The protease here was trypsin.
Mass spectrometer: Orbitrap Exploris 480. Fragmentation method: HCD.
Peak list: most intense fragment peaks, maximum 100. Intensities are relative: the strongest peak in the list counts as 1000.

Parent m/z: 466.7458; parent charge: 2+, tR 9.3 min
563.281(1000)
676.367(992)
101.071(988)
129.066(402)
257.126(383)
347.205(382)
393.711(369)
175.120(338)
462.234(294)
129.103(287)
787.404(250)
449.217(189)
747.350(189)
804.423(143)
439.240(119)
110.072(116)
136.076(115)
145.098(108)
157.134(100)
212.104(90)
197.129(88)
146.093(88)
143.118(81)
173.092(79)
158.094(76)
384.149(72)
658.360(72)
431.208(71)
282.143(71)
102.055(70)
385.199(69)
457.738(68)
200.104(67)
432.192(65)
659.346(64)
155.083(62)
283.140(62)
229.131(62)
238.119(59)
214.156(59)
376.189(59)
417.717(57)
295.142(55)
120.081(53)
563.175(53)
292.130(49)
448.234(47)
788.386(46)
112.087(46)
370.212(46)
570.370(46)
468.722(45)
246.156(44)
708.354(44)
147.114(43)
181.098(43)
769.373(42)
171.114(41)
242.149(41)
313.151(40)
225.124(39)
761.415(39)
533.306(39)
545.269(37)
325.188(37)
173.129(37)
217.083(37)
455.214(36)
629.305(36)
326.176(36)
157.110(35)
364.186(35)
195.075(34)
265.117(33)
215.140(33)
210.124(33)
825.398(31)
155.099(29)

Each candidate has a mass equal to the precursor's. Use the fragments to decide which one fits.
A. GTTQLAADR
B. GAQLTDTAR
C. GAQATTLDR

Candidate B. Matched ions (b and y): 1 for A, 11 for B and 5 for C.

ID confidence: very strong, 99%
Fragment annotation: a2 at 101.071, immonium R-NH3 at 112.087, b2 at 129.066, int(TA-CO) at 145.098, int(TA-H2O) at 155.083, y1-H2O at 157.110, y1-NH3 at 158.094, int(TA) at 173.092, y1 at 175.120, int(LT-H2O) at 197.129, int(AQ) at 200.104, int(QL-CO) at 214.156, int(LT) at 215.140, int(TD) at 217.083, a3 at 229.131, int(QL) at 242.149, y2 at 246.156, b3 at 257.126, y5++ at 282.143, y3 at 347.205, b4 at 370.212, y7-H2O++ at 393.711, precursor-H2O++ at 457.738, y4 at 462.234, y5-H2O at 545.269, y5 at 563.281, y6-H2O at 658.360, y6-NH3 at 659.346, y6 at 676.367, y7-NH3 at 787.404, y7 at 804.423